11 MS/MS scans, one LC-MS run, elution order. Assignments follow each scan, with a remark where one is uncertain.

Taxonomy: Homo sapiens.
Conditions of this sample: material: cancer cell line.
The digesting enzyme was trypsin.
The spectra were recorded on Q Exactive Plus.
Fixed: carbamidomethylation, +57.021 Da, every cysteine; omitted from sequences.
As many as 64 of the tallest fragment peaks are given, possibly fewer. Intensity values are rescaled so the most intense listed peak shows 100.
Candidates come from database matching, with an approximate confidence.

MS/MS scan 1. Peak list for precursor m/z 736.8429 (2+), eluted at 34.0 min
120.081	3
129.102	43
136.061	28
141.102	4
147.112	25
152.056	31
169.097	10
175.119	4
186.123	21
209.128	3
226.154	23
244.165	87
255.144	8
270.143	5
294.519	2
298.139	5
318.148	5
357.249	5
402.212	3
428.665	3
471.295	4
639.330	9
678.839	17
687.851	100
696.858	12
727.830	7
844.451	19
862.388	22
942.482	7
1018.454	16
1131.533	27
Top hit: KGS(ph)FEGTSQNLPK, secure
Molecular formula: C60H98N17O24P
Bond coverage: 6 of 12
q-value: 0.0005
Protein: Zinc finger CCHC domain-containing protein 9 (ZCCHC9, Q8N567)
Taxon: Homo sapiens
Measured neutral mass: 1471.671 Da
Order not shown by the fragments: K1-G2, S3-E5, G6-Q9
Peak annotations: 687.851 -> p-H3PO4^2; 244.165 -> y2; 129.102 -> y1-H2O; 1131.533 -> b11-H3PO4; 147.112 -> y1; 226.154 -> y2-H2O; 186.123 -> b2; 844.451 -> y8; 1018.454 -> b10-H3PO4; 169.097 -> b2-NH3; 255.144 -> b3-H3PO4; 727.830 -> p-H2O^2; 357.249 -> y3; 471.295 -> y4; 120.081 -> immonium F; 402.212 -> b4-H3PO4; 428.665 -> b8-H2O^2

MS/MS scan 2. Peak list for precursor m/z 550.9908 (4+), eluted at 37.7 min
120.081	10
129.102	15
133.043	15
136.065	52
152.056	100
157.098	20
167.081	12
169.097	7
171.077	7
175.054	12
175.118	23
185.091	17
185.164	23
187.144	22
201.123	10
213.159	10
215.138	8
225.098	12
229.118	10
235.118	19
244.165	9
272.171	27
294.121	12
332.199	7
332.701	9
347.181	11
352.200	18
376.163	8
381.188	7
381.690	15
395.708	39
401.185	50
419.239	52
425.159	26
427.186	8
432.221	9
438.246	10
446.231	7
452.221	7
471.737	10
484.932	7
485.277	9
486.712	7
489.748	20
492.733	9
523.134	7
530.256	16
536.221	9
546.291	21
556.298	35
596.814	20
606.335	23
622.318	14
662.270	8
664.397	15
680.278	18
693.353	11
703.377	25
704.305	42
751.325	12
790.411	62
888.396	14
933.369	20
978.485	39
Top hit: SHS(ph)MPSAACTISTPHHPFR, favoured; alternatively S(ph)HSMPSAACTISTPHHPFR, outside chance; alternatively SHSMPS(ph)AACTISTPHHPFR, outside chance
Localization is not certain.
Protein: Transcription factor HIVEP3 (HIVEP3, Q5T1R4)
Taxon: Homo sapiens
Measured neutral mass: 2199.934 Da
Peak annotations, taking the likeliest candidate: 790.411 -> y6; 419.239 -> y3; 395.708 -> y6^2; 978.485 -> y8; 556.298 -> y4; 175.118 -> y1; 546.291 -> y9^2; 596.814 -> y10^2; 489.748 -> y8^2; 680.278 -> b7-H3PO4; 133.043 -> immonium C(cam); 751.325 -> b8-H3PO4; 225.098 -> b2; 294.121 -> b3-H3PO4; 693.353 -> y5; 347.181 -> y5^2; 120.081 -> immonium F; 376.163 -> b8-H3PO4^2; 523.134 -> b4; 446.231 -> y7^2

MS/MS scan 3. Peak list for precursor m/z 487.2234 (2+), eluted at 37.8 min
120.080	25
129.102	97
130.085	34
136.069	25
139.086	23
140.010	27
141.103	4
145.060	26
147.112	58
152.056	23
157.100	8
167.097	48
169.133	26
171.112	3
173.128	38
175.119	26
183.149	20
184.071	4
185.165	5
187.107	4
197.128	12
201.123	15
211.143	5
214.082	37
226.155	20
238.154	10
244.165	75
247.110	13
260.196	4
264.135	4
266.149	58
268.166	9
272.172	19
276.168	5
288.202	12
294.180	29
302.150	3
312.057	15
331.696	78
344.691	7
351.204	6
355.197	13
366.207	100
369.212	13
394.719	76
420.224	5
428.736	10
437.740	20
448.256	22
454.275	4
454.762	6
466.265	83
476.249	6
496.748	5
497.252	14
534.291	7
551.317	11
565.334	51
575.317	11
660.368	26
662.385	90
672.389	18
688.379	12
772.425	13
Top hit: SGS(ph)PVATFK, secure
Molecular formula: C40H65N10O16P
Bond coverage: 6 of 8
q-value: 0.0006
Protein: Glutamate-rich WD repeat-containing protein 1 (GRWD1, Q9BQ67)
Taxon: Homo sapiens
Measured neutral mass: 972.432 Da
Order not shown by the fragments: S1-G2, A6-T7
Peak annotations: 366.207 -> y7-H3PO4^2; 129.102 -> y1-H2O; 662.385 -> y6; 466.265 -> y4; 331.696 -> y6^2; 394.719 -> y8-H3PO4^2; 147.112 -> y1; 565.334 -> y5; 214.082 -> b3-H3PO4; 130.085 -> y1-NH3; 294.180 -> y2; 145.060 -> b2; 169.133 -> int PV-CO; 120.080 -> immonium F; 448.256 -> y4-H2O; 312.057 -> b3; 369.212 -> int PVAT; 197.128 -> int PV; 268.166 -> int PVA; 276.168 -> y2-H2O; 171.112 -> int VA

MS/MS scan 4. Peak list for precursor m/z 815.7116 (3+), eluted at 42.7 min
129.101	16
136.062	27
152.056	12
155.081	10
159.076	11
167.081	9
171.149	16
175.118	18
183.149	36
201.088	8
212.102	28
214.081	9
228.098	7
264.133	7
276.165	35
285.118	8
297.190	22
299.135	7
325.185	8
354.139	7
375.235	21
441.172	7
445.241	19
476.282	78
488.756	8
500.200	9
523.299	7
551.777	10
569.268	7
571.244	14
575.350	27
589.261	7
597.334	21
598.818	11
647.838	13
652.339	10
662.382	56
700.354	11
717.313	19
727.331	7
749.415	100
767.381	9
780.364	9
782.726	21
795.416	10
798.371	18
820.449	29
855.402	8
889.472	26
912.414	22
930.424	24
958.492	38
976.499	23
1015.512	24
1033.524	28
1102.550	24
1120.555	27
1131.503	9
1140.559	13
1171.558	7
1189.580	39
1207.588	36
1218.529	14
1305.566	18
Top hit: ASASGSGAQVGGPISSGSS(ph)ASSVTVTR, secure
Molecular formula: C94H162N31O43P
Bond coverage: 15 of 26
Protein: Prelamin-A/C (LMNA, P02545)
Taxon: Homo sapiens
Measured neutral mass: 2444.113 Da
Order not shown by the fragments: A1-S2, A3-A8, V10-G12, P13-I14, G17-S19
Peak annotations: 749.415 -> y7; 476.282 -> y4; 662.382 -> y6; 1207.588 -> y13-H3PO4; 276.165 -> y2; 820.449 -> y8; 1033.524 -> y11-H3PO4; 212.102 -> b3-H2O; 1120.555 -> y12-H3PO4; 575.350 -> y5; 889.472 -> y9-H3PO4; 930.424 -> b12; 976.499 -> y10-H3PO4; 912.414 -> b12-H2O; 375.235 -> y3; 445.241 -> y9-H3PO4^2; 717.313 -> b9; 798.371 -> b10-H2O; 1305.566 -> y13; 175.118 -> y1; 1218.529 -> y12; 571.244 -> b8-H2O; 1140.559 -> b14; 159.076 -> b2; 155.081 -> int GP; 1131.503 -> y11; 325.185 -> int GGPI; 855.402 -> b11-H2O; 488.756 -> y10-H3PO4^2; 299.135 -> b4-H2O; 589.261 -> b8

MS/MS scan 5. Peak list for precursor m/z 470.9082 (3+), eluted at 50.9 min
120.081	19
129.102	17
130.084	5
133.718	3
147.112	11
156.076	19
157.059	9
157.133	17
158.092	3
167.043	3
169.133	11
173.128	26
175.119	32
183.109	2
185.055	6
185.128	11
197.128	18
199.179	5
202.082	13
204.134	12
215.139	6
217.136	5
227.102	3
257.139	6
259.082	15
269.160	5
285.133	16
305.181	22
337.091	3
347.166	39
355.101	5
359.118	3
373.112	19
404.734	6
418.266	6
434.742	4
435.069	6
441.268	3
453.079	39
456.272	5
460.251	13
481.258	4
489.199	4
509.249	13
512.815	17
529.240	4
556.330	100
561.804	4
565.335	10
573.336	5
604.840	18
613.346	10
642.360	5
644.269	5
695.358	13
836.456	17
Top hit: SNSLRLS(ph)LIGDR, secure
Molecular formula: C55H100N19O22P
Bond coverage: 6 of 11
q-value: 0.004
Protein: Protein furry homolog-like (FRYL, O94915)
Taxon: Homo sapiens
Measured neutral mass: 1409.703 Da
Order not shown by the fragments: S1-N2, L4-S7, G10-D11
Peak annotations: 556.330 -> y10-H3PO4^2; 347.166 -> y3; 175.119 -> y1; 512.815 -> y9-H3PO4^2; 202.082 -> b2; 460.251 -> y4; 185.055 -> b2-NH3; 642.360 -> y6-H3PO4; 456.272 -> y8-H3PO4^2; 573.336 -> y5; 561.804 -> y9^2; 158.092 -> y1-NH3

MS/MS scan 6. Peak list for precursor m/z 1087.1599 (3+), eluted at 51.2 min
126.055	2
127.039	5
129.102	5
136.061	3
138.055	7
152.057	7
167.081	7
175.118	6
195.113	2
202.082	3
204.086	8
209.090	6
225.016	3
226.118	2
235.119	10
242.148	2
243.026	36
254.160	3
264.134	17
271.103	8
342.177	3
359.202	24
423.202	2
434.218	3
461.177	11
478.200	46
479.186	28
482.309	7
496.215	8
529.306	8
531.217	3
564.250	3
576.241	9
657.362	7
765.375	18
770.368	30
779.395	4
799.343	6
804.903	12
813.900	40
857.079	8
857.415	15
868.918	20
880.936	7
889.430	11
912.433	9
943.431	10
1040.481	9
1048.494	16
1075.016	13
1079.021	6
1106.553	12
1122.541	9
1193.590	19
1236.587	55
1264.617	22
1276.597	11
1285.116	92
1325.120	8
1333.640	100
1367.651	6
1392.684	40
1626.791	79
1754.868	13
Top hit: QPSNS(ph)PPPMSSAMIQPHGAASSSQFQGLPSR, uncertain; alternatively QPS(ph)NSPPPMSSAMIQPHGAASSSQFQGLPSR, uncertain
Localization is not certain.
Protein: Serine/threonine-protein kinase SIK3 (SIK3, Q9Y2K2)
Taxon: Homo sapiens
Measured neutral mass: 3258.458 Da
Peak annotations, taking the likeliest candidate: 1333.640 -> y26^2; 1285.116 -> y25^2; 1626.791 -> y16; 1236.587 -> y24^2; 1392.684 -> y14; 813.900 -> y16^2; 359.202 -> y3; 1264.617 -> y12; 868.918 -> y17-H2O^2; 1193.590 -> y11; 765.375 -> y15^2; 1106.553 -> y10; 1276.597 -> y25-NH3^2; 235.119 -> int PH; 1122.541 -> y22^2; 529.306 -> y5; 496.215 -> b5-H3PO4; 1325.120 -> y26-NH3^2; 657.362 -> y6; 1079.021 -> y21^2; 209.090 -> b2-NH3; 175.118 -> y1; 202.082 -> int SN; 342.177 -> y3-NH3; 226.118 -> b2; 242.148 -> int IQ; 423.202 -> int PPPM; 195.113 -> int PP

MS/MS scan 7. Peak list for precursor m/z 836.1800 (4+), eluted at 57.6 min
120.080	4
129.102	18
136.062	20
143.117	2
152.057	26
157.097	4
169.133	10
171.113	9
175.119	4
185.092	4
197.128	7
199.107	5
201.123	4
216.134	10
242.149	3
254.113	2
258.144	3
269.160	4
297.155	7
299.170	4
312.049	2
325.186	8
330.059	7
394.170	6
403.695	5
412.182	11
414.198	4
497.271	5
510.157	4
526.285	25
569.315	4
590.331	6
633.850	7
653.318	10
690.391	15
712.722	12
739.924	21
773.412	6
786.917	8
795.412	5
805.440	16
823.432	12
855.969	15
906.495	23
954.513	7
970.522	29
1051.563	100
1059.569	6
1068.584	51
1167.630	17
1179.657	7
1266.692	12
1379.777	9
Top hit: GGS(ph)LDIQGLSPTPVQTTMVLSKPGGSLASHVAR, probable
Molecular formula: C140H238N41O49PS
Bond coverage: 15 of 32
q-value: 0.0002
Protein: Pleckstrin homology domain-containing family G member 2 (PLEKHG2, Q9H7P9)
Taxon: Homo sapiens
Measured neutral mass: 3340.691 Da
Order not shown by the fragments: G1-D5, I6-S10, P11-T12, P13-V14, G24-A28, S29-A32
Peak annotations: 1051.563 -> y11; 1068.584 -> y21^2; 970.522 -> y19^2; 526.285 -> y11^2; 906.495 -> y18^2; 739.924 -> y15^2; 1167.630 -> y23^2; 805.440 -> y16^2; 690.391 -> y14^2; 855.969 -> y17^2; 712.722 -> y21^3; 1266.692 -> y13; 823.432 -> b9-H3PO4; 412.182 -> b5-H3PO4; 216.134 -> int SK; 169.133 -> int PV-CO; 653.318 -> b7-H3PO4; 1379.777 -> y14; 171.113 -> int GL; 325.186 -> int PVQ; 633.850 -> y13^2; 297.155 -> b4-H3PO4; 954.513 -> y10; 197.128 -> int PV; 1179.657 -> y12; 590.331 -> y12^2; 1059.569 -> y21-H2O^2; 199.107 -> int PT; 185.092 -> int SP; 569.315 -> y5; 299.170 -> int IQG; 510.157 -> b5; 201.123 -> int LS; 175.119 -> y1; 157.097 -> int SP-CO; 414.198 -> int DIQG; 242.149 -> int IQ; 258.144 -> int GLS; 143.117 -> int GL-CO

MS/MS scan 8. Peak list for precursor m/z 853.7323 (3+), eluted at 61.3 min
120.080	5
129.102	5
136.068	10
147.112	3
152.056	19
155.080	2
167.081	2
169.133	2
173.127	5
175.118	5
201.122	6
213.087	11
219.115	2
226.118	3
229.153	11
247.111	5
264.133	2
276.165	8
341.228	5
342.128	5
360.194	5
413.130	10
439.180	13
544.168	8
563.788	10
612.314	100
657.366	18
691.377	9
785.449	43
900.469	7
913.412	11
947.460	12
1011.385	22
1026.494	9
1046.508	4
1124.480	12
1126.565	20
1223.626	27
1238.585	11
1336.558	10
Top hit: GRS(ph)ELCLDLPDPPEDPVALETR, probable
Molecular formula: C105H172N29O41PS
Bond coverage: 8 of 21
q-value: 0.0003
Protein: KN motif and ankyrin repeat domain-containing protein 2 (KANK2, Q63ZY3)
Taxon: Homo sapiens
Measured neutral mass: 2558.175 Da
Order not shown by the fragments: G1-D8, P10-D11, P13-E14, P16-E20
Peak annotations: 612.314 -> y11^2; 785.449 -> y7; 1223.626 -> y11; 1011.385 -> b8; 1126.565 -> y10; 439.180 -> int DPPE; 1124.480 -> b9; 1238.585 -> b11-H3PO4; 213.087 -> int PD; 913.412 -> b8-H3PO4; 1336.558 -> b11; 563.788 -> y10^2; 1026.494 -> b9-H3PO4; 276.165 -> y2; 900.469 -> y8; 175.118 -> y1; 342.128 -> int PED

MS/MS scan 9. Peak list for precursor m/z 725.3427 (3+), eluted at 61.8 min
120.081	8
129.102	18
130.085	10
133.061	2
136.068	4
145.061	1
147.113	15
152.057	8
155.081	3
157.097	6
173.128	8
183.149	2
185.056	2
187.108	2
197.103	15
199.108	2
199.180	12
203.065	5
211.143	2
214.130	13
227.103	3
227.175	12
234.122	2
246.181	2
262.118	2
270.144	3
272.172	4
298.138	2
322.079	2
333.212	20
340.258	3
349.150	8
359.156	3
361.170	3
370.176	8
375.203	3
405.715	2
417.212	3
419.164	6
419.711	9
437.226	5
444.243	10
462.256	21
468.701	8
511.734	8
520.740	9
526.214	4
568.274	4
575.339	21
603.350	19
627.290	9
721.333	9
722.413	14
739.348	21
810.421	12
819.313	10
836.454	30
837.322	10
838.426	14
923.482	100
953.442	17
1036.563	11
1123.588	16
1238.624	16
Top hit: GRPGS(ph)GTSGVDSLSNFIESVK, uncertain; alternatively GRPGSGT(ph)SGVDSLSNFIESVK, outside chance; alternatively GRPGSGTS(ph)GVDSLSNFIESVK, outside chance
Localization is not certain.
Protein: RNA-binding protein 12B (RBM12B, Q8IXT5)
Taxon: Homo sapiens
Measured neutral mass: 2173.006 Da
Peak annotations, taking the likeliest candidate: 923.482 -> y8; 836.454 -> y7; 739.348 -> b9-H3PO4; 575.339 -> y5; 462.256 -> y4; 333.212 -> y3; 129.102 -> y1-H2O; 953.442 -> b11-H3PO4; 1123.588 -> y10; 1238.624 -> y11; 147.113 -> y1; 197.103 -> b2-NH3; 722.413 -> y6; 838.426 -> b10-H3PO4; 214.130 -> b2; 1036.563 -> y9; 837.322 -> b9; 444.243 -> y4-H2O; 819.313 -> b9-H2O; 130.085 -> y1-NH3; 419.711 -> b10-H3PO4^2; 520.740 -> b12-H3PO4^2; 349.150 -> int SNF; 370.176 -> b9-H3PO4^2; 468.701 -> b10^2; 120.081 -> immonium F; 157.097 -> int GV; 419.164 -> b9^2; 203.065 -> int DS; 437.226 -> b5-H3PO4; 526.214 -> b11^2; 375.203 -> int NFI; 359.156 -> int SGVD; 155.081 -> int PG; 246.181 -> y2; 185.056 -> int DS-H2O; 234.122 -> int NF-CO; 322.079 -> int PGS(ph); 187.108 -> int SV; 262.118 -> int NF; 145.061 -> int SG

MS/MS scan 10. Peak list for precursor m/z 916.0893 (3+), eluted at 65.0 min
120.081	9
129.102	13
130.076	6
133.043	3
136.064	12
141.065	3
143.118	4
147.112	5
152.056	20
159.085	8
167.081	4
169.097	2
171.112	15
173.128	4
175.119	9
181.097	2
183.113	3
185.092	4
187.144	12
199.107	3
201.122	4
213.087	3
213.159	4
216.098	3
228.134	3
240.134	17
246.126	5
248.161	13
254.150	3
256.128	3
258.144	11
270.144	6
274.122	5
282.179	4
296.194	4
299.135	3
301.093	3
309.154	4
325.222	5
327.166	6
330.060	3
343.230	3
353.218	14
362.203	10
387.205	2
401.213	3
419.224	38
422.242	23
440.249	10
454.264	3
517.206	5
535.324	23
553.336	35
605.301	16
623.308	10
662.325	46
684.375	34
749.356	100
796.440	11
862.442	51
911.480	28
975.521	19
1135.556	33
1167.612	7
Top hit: VASISLPTSCASAGT(ph)QCLISGWGNTK, uncertain; alternatively VASIS(ph)LPTSCASAGTQCLISGWGNTK, outside chance; alternatively VASISLPTSCAS(ph)AGTQCLISGWGNTK, outside chance; alternatively VASISLPTS(ph)CASAGTQCLISGWGNTK, outside chance
Localization is not certain.
Protein: Serine protease 1 (PRSS1, P00760)
Taxon: Bos taurus
Measured neutral mass: 2745.246 Da
Peak annotations, taking the likeliest candidate: 749.356 -> y7; 862.442 -> y8; 662.325 -> y6; 419.224 -> y4; 553.336 -> b6-H2O; 1135.556 -> y10; 975.521 -> y9; 240.134 -> b3-H2O; 605.301 -> y5; 171.112 -> b2; 353.218 -> b4-H2O; 248.161 -> y2; 129.102 -> y1-H2O; 258.144 -> b3; 623.308 -> y11-H2O^2; 440.249 -> b5-H2O; 362.203 -> y3; 147.112 -> y1; 246.126 -> int CL-CO; 274.122 -> int CL; 517.206 -> int PTSCA; 173.128 -> int SI-CO; 201.122 -> int SI; 143.118 -> a2; 183.113 -> int SI-H2O; 216.098 -> int NT; 401.213 -> y4-H2O; 133.043 -> immonium C(cam); 199.107 -> int PT; 181.097 -> int PT-H2O; 387.205 -> int CLI

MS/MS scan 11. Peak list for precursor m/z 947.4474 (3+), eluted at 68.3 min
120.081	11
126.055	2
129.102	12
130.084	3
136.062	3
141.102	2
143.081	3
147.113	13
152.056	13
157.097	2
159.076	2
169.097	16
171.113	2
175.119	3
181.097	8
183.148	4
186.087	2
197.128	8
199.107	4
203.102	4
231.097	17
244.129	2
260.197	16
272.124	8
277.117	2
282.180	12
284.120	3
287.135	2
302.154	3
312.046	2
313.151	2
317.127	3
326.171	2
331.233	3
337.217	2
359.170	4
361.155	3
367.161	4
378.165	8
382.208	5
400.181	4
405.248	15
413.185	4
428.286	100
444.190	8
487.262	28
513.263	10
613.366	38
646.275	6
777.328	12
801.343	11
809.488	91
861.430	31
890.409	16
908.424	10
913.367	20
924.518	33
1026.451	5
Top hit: TEFTQGMILPTMNGES(ph)VDPVGQPALK, uncertain; alternatively TEFTQGMILPT(ph)MNGESVDPVGQPALK, outside chance
Localization is not certain.
Protein: Activator of 90 kDa heat shock protein ATPase homolog 1 (AHSA1, O95433)
Taxon: Homo sapiens
Measured neutral mass: 2839.320 Da
Peak annotations, taking the likeliest candidate: 428.286 -> y4; 809.488 -> y8; 613.366 -> y6; 924.518 -> y9; 861.430 -> y17-H3PO4^2; 231.097 -> b2; 169.097 -> int PA; 260.197 -> y2; 890.409 -> b8-H2O; 405.248 -> y8^2; 147.113 -> y1; 129.102 -> y1-H2O; 282.180 -> int PAL; 777.328 -> b7-H2O; 120.081 -> immonium F; 908.424 -> b8; 197.128 -> int PV; 444.190 -> int PTMN; 378.165 -> b3; 181.097 -> int PT-H2O; 382.208 -> int PVGQ; 199.107 -> int PT; 203.102 -> a2; 302.154 -> int GMI; 130.084 -> y1-NH3; 331.233 -> y3; 317.127 -> int QGM; 171.113 -> int PT-CO; 186.087 -> int QG; 277.117 -> int EF; 141.102 -> int PA-CO; 157.097 -> int VG; 287.135 -> int TQG